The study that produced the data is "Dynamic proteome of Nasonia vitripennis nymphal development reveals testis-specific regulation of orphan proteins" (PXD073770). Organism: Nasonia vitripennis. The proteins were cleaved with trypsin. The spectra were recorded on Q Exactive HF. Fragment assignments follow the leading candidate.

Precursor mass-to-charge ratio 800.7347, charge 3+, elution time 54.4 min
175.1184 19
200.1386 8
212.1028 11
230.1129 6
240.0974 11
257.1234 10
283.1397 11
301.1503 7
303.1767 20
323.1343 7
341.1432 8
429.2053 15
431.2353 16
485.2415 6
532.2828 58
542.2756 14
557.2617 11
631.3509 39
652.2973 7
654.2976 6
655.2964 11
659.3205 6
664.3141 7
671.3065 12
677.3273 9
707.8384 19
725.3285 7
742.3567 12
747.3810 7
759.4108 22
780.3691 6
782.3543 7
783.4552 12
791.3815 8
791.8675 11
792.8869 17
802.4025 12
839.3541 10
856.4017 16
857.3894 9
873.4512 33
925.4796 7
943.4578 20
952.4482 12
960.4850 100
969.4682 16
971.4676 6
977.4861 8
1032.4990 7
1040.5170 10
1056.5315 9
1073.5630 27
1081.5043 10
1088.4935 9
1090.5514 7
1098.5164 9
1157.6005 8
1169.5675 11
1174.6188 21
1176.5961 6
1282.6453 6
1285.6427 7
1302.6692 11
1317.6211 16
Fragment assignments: y1 +R at 175.1184, y2 +Q at 303.1767, y3 +Q at 431.2353, y4 +T at 532.2828, y5 +V at 631.3509, y6 +Q at 759.4108, y7 +N at 873.4512, y8 +S at 960.4850, y9 +L at 1073.5630, y10 +T at 1174.6188, y11 +Q at 1302.6692, b3 +ATQ at 301.1503, b4 +Q at 429.2053, b5 +Q at 557.2617, b6 +N at 671.3065, b7 +A at 742.3567, b9 +NI at 969.4682, b10 +E at 1098.5164, y8-NH3 at 943.4578, y9-NH3 at 1056.5315, y10-NH3 at 1157.6005, y11-NH3 at 1285.6427, y12-NH3++ at 707.8384, y17-H2O++ at 977.4861, b3-H2O at 283.1397, b7-NH3 at 725.3285, b8-NH3 at 839.3541, b9-NH3 at 952.4482, internal-TQ-H2O at 212.1028, internal-TQ at 230.1129, internal-QQ at 257.1234
Sequences that fit:
#1 ATQQQNANIEQTLSNQVTQQR: high
Modified residues: none | Elemental formula: C96H162N34O38 | Precursor mass error: +1.4 ppm | Intensity explained: 66% | From protein: Enhancer of mRNA-decapping protein 4 (A0A7M7QHE3) | Protein's organism: Nasonia vitripennis | Neutral mass: 2399.182 Da | Order not fixed by the main ion series: A1-Q3, N8-I9